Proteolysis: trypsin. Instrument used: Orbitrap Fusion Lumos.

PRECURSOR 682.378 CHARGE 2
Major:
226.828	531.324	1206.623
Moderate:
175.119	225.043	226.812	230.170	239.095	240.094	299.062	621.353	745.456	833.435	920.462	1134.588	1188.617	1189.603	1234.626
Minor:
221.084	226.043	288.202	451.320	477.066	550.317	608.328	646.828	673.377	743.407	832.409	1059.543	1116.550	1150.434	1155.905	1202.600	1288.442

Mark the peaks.
175.119 (y1), 288.202 (y2), 531.324 (y5), 743.407 (y7), 550.317 (b3), 621.353 (b4), 833.435 (b6), 920.462 (b7), 673.377 (parent-H2O^2)

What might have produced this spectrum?
1) (tmtpro)-GTSAPDSVGLR: 99%

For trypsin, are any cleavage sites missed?
Count: 0.

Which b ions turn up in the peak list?
b3, b4, b6 and b7.

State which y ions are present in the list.
y1, y2, y5 and y7.

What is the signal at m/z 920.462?
Assignment for m/z 920.462: b7, i.e. the first 7 residues (GTSAPDS), charge 1+.